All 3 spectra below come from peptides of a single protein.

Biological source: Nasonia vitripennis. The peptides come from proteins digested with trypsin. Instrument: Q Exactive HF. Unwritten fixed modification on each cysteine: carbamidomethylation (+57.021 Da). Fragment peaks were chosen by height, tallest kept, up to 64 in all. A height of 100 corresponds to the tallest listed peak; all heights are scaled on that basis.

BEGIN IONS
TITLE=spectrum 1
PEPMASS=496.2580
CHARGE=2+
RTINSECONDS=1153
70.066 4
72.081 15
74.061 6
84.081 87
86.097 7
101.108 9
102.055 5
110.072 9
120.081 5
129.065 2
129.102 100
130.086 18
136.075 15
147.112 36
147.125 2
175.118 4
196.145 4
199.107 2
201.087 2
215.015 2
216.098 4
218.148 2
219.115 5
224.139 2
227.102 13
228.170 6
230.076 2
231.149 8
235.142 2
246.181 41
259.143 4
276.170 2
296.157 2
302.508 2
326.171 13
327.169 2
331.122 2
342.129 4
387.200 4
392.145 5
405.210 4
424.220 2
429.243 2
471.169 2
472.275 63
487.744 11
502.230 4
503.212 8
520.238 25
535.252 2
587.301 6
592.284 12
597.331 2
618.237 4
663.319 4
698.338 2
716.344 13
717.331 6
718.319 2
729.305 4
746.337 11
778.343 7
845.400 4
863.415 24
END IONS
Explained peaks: y1 +K (147.112); y2 +V (246.181); y4 +PE (472.275); y5 +D (587.301); y6 +E (716.344); y7 +F (863.415); b2 +KF (276.170); b3 +E (405.210); b4 +D (520.238); b6 +PE (746.337); b7 +V (845.400); y1-H2O (129.102); y1-NH3 (130.086); y2-H2O (228.170); y6-H2O (698.338); b2-NH3 (259.143); b3-H2O (387.200); b4-H2O (502.230); b4-NH3 (503.212); b6-NH3 (729.305); a1 (101.108); precursor-NH3++ (487.744); PE-CO internal (199.107); PE internal (227.102); PEV internal (326.171); EDP internal (342.129); FED internal (392.145); EDPE internal (471.169); imm(P) (70.066); imm(V) (72.081); imm(K-NH3) (84.081); imm(E) (102.055); imm(F) (120.081)
Candidates, best first:
1. KFEDPEVK	confident, 99%

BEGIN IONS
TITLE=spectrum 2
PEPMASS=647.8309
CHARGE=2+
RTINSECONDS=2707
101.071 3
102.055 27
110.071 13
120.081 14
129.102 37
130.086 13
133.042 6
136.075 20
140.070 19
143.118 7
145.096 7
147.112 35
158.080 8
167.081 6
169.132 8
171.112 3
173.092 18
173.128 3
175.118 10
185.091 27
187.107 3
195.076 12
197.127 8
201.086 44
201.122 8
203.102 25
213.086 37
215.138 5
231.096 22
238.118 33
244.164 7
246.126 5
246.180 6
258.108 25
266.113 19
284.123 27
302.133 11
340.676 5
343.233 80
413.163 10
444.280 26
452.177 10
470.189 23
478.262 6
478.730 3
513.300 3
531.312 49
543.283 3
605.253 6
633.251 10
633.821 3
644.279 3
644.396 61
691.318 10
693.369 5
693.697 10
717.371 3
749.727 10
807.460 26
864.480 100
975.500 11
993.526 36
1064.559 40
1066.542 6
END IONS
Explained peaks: y1 +K (147.112); y2 +V (246.180); y3 +P (343.233); y4 +T (444.280); y5 +S (531.312); y6 +L (644.396); y7 +Y (807.460); y8 +G (864.480); y9 +E (993.526); y10 +A (1064.559); b2 +ET (231.096); b3 +A (302.133); y1-H2O (129.102); y1-NH3 (130.086); y5-H2O (513.300); b2-H2O (213.086); b3-H2O (284.123); b4-H2O (413.163); b5-H2O (470.189); b6-H2O (633.251); a1 (102.055); a2 (203.102); TA-CO internal (145.096); PV-CO internal (169.132); TA internal (173.092); LS-CO internal (173.128); PV internal (197.127); AE internal (201.086); LS internal (201.122); AEG internal (258.108); imm(Y) (136.075)
Candidates, best first:
1. ETAEGYLSTPVK	confident, 99%

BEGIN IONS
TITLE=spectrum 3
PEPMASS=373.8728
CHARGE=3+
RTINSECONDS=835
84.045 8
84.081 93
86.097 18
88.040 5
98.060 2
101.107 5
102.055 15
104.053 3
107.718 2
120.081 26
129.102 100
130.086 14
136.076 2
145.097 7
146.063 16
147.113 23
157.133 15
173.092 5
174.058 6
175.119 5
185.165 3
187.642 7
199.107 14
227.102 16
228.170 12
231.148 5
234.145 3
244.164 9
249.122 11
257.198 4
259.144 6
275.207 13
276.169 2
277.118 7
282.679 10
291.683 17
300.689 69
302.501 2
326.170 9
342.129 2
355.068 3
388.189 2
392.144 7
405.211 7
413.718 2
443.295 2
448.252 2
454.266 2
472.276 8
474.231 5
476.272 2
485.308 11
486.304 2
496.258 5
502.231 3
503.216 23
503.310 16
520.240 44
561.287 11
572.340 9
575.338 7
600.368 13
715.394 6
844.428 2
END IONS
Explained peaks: y1 +K (147.113); y2 +K (275.207); y3++ +V (187.642); y4 +E (503.310); y5 +P (600.368); y5++ (300.689); y6 +D (715.394); y7 +E (844.428); y8++ +F (496.258); b2 +KF (276.169); b3 +E (405.211); b4 +D (520.240); y1-H2O (129.102); y1-NH3 (130.086); y2-H2O (257.198); y4-H2O (485.308); y5-H2O++ (291.683); y7-H2O++ (413.718); b2-NH3 (259.144); b3-NH3 (388.189); b4-H2O (502.231); b4-NH3 (503.216); a1 (101.107); PE-CO internal (199.107); PE internal (227.102); VK internal (228.170); FE-CO internal (249.122); FE internal (277.118); PEV internal (326.170); EDP internal (342.129); FED internal (392.144); PEVK internal (454.266); imm(E-H2O) (84.045); imm(K-NH3) (84.081); imm(D) (88.040); imm(E) (102.055); imm(F) (120.081)
Candidates, best first:
1. KFEDPEVKK	confident, 99%

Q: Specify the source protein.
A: Heat shock 70 kDa protein cognate 5 (A0A7M7LL53).

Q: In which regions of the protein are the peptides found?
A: KFEDPEVK (131-138), KFEDPEVKK (131-139), ETAEGYLSTPVK (181-192).

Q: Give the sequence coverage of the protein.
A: Coverage by residue: 21 of 687 (3%).